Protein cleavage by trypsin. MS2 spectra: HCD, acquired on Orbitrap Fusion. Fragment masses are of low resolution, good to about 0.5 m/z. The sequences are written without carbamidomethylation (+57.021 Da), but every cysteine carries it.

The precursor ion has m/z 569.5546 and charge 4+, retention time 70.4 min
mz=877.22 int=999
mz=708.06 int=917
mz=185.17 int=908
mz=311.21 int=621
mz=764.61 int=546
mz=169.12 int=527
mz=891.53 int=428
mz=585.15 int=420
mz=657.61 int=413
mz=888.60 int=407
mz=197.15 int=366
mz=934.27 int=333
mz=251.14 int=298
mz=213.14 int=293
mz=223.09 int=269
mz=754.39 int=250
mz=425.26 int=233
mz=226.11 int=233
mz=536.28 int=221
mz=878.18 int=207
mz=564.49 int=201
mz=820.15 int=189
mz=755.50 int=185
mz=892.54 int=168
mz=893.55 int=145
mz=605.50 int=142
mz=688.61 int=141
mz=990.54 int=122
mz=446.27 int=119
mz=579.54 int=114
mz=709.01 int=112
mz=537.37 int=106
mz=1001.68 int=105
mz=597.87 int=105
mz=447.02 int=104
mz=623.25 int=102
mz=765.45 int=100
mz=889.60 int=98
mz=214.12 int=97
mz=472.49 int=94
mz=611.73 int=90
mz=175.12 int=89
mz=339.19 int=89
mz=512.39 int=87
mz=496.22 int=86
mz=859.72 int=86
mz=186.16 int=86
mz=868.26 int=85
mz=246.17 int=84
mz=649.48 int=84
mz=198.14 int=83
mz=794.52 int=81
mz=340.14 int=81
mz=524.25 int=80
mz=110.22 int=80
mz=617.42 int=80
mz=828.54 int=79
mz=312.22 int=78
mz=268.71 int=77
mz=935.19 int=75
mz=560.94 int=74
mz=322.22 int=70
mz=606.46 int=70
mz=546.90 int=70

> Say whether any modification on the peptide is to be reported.
No, none to report.

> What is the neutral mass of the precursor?
2274.189 Da, which is the difference m/z − 1.00728 multiplied by 4.

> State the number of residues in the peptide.
Its length is 20 residues.

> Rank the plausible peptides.
VIPVNPQITGEHVHGEFVFR
Reliability: very strong, 99%
Other contenders: n/a

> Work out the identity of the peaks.
y1 (175.12) | y2 (322.22) | y6 (754.39) | y7 (891.53) | y7++ (446.27) | y8 (990.54) | y11++ (657.61) | y12++ (708.06) | y12+++ (472.49) | y13++ (764.61) | y14++ (828.54) | y15++ (877.22) | y15+++ (585.15) | y16++ (934.27) | y16+++ (623.25) | y18+++ (688.61) | b2 (213.14) | a2 (185.17) | Imm-H (110.22) | y7 isotope (892.54)

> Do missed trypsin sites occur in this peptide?
None.

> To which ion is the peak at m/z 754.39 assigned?
m/z 754.39 is due to y6, that is, the last 6 residues (GEFVFR), charge 1+.